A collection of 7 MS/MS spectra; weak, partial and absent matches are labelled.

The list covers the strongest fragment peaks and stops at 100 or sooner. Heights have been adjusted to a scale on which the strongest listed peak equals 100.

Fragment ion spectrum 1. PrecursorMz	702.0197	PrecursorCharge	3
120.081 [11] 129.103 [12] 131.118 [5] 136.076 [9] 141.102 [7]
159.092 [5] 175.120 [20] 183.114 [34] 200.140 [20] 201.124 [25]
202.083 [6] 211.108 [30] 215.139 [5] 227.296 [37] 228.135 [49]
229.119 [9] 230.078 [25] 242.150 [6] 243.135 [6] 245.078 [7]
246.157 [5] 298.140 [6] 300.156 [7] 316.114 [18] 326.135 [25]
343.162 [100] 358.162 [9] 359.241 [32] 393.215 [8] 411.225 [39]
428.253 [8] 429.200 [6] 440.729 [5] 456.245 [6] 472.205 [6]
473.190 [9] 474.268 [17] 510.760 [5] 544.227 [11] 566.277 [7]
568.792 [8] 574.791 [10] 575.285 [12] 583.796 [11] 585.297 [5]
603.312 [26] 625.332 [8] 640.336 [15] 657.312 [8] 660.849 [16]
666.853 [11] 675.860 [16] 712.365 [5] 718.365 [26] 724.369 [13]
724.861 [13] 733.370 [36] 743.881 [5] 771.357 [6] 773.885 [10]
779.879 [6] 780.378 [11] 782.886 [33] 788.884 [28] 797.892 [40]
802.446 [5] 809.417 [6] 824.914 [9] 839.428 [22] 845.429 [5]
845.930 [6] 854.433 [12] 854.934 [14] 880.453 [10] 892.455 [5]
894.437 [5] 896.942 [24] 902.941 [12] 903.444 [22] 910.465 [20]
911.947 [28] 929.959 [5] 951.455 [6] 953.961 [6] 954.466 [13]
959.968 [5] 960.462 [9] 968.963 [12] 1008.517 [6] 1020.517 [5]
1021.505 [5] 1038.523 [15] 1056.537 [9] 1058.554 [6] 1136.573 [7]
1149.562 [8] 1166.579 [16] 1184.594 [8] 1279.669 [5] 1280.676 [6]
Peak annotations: nothing assigned
Rank 1: none found

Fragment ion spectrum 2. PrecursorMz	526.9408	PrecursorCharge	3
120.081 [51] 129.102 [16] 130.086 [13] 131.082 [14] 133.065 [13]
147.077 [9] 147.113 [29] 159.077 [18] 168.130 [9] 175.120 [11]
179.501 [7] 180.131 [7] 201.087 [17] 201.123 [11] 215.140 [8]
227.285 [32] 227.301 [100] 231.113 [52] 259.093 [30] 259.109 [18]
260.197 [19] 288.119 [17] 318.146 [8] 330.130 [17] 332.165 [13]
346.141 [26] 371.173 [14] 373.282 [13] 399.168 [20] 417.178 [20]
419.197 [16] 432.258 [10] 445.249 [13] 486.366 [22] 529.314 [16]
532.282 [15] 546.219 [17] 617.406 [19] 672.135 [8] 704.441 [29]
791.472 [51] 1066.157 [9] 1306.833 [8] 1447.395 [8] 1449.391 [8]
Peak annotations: 147.113 y1 +K; 260.197 y2 +I; 373.282 y3 +L; 486.366 y4 +I; 617.406 y5 +M; 704.441 y6 +S; 791.472 y7 +S; 259.109 b2 +[-18.0106]-EF; 346.141 b3 +S; 417.178 b4 +A; 546.219 b5 +E; 129.102 y1-H2O; 130.086 y1-NH3; 399.168 b4-H2O; 231.113 a2; 318.146 a3; 131.082 internal SA-CO; 159.077 internal SA; 201.087 internal AE; 201.123 internal IS; 259.093 internal EE; 288.119 internal SAE; 330.130 internal AEE; 332.165 internal SMI; 419.197 internal ISSM; 445.249 internal SMIL; 120.081 imm F
Rank 1: [-18.0106]-EFSAEEISSMILIK (confidence 0.70)

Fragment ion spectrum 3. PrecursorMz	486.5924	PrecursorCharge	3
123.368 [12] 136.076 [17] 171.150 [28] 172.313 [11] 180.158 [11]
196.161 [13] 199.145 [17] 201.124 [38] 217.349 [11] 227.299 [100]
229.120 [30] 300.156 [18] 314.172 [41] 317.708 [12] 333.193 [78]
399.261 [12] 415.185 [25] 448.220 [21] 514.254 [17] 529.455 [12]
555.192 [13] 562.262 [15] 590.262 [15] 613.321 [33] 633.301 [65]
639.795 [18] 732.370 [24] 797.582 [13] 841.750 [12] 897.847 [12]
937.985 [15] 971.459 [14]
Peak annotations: 333.193 y2 +WK; 448.220 y3 +N[+0.9840]; 562.262 y4 +N; 633.301 y5 +A; 732.370 y6 +V; 199.145 b2 +VV; 314.172 b3 +D; 613.321 b6 +LAD; 171.150 a2; 201.124 internal DL-CO; 229.120 internal DL; 300.156 internal DLA; 415.185 internal DLAD
Rank 1: VVDLADIVANN[+0.9840]WK (confidence 0.95)

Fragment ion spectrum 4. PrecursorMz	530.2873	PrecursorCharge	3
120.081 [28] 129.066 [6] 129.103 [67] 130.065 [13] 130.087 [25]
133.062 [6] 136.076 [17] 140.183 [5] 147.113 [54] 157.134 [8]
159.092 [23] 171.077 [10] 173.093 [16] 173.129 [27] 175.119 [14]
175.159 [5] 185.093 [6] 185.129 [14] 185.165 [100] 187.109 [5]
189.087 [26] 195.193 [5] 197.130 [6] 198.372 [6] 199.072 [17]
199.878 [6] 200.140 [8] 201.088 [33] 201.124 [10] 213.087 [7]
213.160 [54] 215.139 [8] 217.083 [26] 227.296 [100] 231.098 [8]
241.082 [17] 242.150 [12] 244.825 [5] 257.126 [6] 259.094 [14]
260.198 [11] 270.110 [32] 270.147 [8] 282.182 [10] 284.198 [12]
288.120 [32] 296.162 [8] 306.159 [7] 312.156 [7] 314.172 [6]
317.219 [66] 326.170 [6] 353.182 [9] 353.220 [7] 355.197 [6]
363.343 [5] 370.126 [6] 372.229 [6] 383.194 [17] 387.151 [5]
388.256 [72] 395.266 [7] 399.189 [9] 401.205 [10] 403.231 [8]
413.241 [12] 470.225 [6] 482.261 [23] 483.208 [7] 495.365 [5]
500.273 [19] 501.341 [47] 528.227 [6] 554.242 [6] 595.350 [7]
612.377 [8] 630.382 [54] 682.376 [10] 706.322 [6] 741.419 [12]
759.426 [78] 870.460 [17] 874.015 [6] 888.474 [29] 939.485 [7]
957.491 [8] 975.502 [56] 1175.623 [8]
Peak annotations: 147.113 y1 +K; 260.198 y2 +L; 317.219 y3 +G; 388.256 y4 +A; 501.341 y5 +I; 630.382 y6 +E; 759.426 y7 +E; 888.474 y8 +E; 975.502 y9 +S; 1175.623 y11 +SL; 213.160 b2 +VI; 284.198 b3 +A; 413.241 b4 +E; 500.273 b5 +S; 129.103 y1-H2O; 130.087 y1-NH3; 612.377 y6-H2O; 741.419 y7-H2O; 870.460 y8-H2O; 957.491 y9-H2O; 482.261 b5-H2O; 595.350 b6-H2O; 682.376 b7-H2O; 185.165 a2; 129.066 internal AG; 157.134 internal IA-CO; 173.093 internal AE-CO; 173.129 internal SL-CO; 185.129 internal IA; 189.087 internal ES-CO; 199.072 internal ES-H2O; 201.088 internal AE; 201.124 internal SL; 217.083 internal ES; 231.098 internal EE-CO; 241.082 internal EE-H2O; 242.150 internal IAG; 259.094 internal EE; 270.110 internal AES-H2O; 288.120 internal AES; 296.162 internal IAE-H2O; 314.172 internal IAE; 401.205 internal IAES
Rank 1: VIAESLSEEEIAGLK with an M+1 precursor (confidence 0.99)

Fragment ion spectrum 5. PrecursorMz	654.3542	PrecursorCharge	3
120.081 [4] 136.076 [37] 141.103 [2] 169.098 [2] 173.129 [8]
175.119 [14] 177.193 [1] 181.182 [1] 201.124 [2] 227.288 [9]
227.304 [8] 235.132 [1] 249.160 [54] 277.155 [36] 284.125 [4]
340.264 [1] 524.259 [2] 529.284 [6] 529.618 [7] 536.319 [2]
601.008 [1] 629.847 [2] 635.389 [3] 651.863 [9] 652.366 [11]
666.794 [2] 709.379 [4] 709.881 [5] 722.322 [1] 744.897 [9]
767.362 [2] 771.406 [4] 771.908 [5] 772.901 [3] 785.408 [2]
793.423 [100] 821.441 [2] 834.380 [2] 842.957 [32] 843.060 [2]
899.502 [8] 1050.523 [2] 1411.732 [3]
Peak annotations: 175.119 y1 +R; 536.319 y4 +YVV; 635.389 y5 +V; 709.379 y12^2; 744.897 y13^2 +A; 793.423 y14^2 +P; 529.284 y14^3; 842.957 y15^2 +V; 899.502 y16^2 +L; 277.155 b2 +YL; 249.160 a2; 141.103 internal PA-CO; 169.098 internal PA; 173.129 internal TV-CO; 201.124 internal TV; 120.081 imm F; 136.076 imm Y; 529.618 y14^3 isotope; 709.881 y12^2 isotope
Rank 1: YLVPADLTVGQFVYVVR, carrying a sodium ion in place of a proton (+21.982 Da) at an undetermined site (confidence 0.90)

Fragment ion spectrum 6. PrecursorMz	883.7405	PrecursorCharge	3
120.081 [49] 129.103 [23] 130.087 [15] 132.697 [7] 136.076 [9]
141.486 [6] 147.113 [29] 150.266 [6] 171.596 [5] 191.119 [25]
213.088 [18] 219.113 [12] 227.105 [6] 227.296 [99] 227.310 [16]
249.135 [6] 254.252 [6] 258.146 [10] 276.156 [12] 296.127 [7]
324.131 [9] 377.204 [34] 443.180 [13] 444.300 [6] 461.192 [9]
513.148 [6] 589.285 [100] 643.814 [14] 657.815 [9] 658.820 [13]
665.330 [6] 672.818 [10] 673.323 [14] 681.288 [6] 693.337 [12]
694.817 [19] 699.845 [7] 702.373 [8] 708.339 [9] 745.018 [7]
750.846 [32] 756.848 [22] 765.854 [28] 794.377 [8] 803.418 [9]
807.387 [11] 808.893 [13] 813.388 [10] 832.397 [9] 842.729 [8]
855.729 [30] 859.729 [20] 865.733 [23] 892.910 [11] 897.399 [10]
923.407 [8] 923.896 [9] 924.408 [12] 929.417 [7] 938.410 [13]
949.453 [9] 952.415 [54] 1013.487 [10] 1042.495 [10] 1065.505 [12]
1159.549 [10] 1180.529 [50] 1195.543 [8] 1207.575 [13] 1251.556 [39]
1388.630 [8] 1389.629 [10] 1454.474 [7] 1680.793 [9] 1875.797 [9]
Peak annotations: 147.113 y1 +K; 276.156 y2 +E; 377.204 y3 +T; 589.285 y5 +PD; 702.373 y6 +L; 803.418 y7 +T; 952.415 y8 +C[+45.9877]; 1065.505 y9 +I; 1180.529 y10 +D; 1251.556 y11 +A; 1388.630 y12 +H; 694.817 y12^2; 219.113 b2 +AF; 1013.487 b7; 129.103 y1-H2O; 130.087 y1-NH3; 258.146 y2-H2O; 1680.793 b13-NH3; 191.119 a2; 213.088 internal PD; 324.131 internal HAD; 443.180 internal PDTE; 461.192 internal C[+45.9877]TLP; 120.081 imm F; 1389.629 y12 isotope
Rank 1: AFDEK[+162.0528]LFTFHADIC[+45.9877]TLPDTEK (confidence 0.85)

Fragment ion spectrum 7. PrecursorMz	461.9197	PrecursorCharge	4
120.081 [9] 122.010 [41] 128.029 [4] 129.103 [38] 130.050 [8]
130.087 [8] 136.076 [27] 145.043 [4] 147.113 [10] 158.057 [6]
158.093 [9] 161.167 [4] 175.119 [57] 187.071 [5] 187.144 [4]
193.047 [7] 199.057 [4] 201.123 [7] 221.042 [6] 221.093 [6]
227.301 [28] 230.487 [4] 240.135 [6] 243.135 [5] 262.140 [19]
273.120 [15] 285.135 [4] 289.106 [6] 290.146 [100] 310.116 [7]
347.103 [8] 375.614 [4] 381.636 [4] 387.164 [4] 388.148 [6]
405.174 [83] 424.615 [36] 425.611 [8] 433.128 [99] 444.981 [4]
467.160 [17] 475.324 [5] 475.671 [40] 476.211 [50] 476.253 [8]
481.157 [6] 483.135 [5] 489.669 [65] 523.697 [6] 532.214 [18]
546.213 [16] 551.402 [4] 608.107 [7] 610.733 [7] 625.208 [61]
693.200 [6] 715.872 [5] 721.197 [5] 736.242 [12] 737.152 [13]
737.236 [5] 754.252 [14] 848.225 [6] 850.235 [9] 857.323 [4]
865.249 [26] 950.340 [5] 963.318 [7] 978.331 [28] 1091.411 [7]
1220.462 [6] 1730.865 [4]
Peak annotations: 175.119 y1 +R; 290.146 y2 +D; 405.174 y3 +D; 476.211 y4 +A; 625.208 y5 +C[+45.9877]; 754.252 y6 +E; 693.200 b5; 347.103 b5^2; 375.614 b6^2 +G; 865.249 b7 +D; 433.128 b7^2; 978.331 b8 +L; 489.669 b8^2; 1091.411 b9 +L; 546.213 b9^2; 1220.462 b10 +E; 610.733 b10^2; 158.093 y1-NH3; 273.120 y2-NH3; 387.164 y3-H2O; 388.148 y3-NH3; 736.242 y6-H2O; 240.135 b2-H2O; 848.225 b7-NH3; 424.615 b7-NH3^2; 481.157 b8-NH3^2; 950.340 a8; 187.071 internal AD; 193.047 internal C[+45.9877]A-CO; 221.042 internal C[+45.9877]A; 243.135 internal LE; 310.116 internal HGD
Rank 1: KEC[+45.9877]C[+45.9877]HGDLLEC[+45.9877]ADDR (confidence 0.99)

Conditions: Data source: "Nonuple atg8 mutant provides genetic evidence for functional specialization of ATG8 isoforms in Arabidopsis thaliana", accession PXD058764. The sample originates from Arabidopsis thaliana. Proteolysis was carried out with trypsin. MS/MS on Orbitrap Exploris 480, fragmentation by HCD.